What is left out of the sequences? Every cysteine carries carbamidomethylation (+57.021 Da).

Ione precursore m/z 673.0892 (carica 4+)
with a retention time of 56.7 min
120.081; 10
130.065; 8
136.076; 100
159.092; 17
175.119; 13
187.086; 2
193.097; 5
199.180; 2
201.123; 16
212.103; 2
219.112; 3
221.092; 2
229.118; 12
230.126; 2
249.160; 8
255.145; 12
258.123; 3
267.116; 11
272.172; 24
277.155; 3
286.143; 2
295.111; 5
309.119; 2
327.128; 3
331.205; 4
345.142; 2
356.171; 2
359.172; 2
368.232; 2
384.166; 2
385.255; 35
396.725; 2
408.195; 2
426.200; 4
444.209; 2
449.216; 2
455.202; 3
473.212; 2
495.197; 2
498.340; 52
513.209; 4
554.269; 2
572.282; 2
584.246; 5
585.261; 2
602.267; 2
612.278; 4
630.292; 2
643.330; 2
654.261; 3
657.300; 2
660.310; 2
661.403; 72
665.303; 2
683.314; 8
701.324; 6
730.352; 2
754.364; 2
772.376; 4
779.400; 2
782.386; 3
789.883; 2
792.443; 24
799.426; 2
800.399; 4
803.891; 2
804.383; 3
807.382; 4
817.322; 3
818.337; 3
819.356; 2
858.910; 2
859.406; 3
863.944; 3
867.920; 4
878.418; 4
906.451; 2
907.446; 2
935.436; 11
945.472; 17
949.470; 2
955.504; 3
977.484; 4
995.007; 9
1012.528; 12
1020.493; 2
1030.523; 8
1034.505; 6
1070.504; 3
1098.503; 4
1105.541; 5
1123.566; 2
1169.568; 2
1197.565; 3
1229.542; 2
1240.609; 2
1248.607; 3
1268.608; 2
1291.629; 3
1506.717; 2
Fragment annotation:
y1+ +R	175.119
y2+ +P	272.172
y3+ +L	385.255
y4+ +I	498.340
y5+ +Y	661.403
y5++	331.205
y6+ +M	792.443
y6++	396.725
y7+ +Y	955.504
y8+ +G	1012.528
y13++	799.426
y14++ +E	863.944
y15++ +Y	945.472
y16++ +V	995.007
y17++ +A	1030.523
y18++ +W	1123.566
b2+ +VE	229.118
b3+ +G	286.143
b5+ +GT	444.209
b6+ +W	630.292
b7+ +A	701.324
b8+ +V	800.399
b11+ +YER	1248.607
b13++ +PN	730.352
b14++ +F	803.891
b16++ +AG	867.920
y2-NH3+	255.145
y3-NH3+	368.232
b5-H2O+	426.200
b6-H2O+	612.278
b7-H2O+	683.314
b8-H2O+	782.386
b16-H2O++	858.910
b16-NH3++	859.406
a2+	201.123
int(GY-CO)	193.097
int(PN)	212.103
int(FA)	219.112
int(GY)	221.092
int(YI-CO)	249.160
int(WA)	258.123
int(YM-CO)	267.116
int(YI)	277.155
int(YM)	295.111
int(EGGT)	345.142
int(TWA)	359.172
int(MYI)	408.195
int(YER)	449.216
imm F	120.081
imm Y	136.076
imm W	159.092
Possible peptides:
#1 VEGGTWAVYERPNFAGYMYILPR | 0.99
Chemical formula: C126H181N31O33S
Monoisotopic mass: 2688.3159 Da
Mass error: +4.4 ppm
Matched intensity: 80%
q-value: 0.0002
Protein's organism: Bos taurus
Precursor neutral mass: 2688.328 Da
Residues whose order the peaks leave open: V1-E2, G4-T5, P12-N13

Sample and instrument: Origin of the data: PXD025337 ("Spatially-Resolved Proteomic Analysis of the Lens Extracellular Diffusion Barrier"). Sample species: Bos taurus. Experimental condition: material: lens cortex (laser capture microdissected). Proteins were cut into peptides with trypsin. The instrument was Q Exactive Plus, and the fragmentation method was HCD.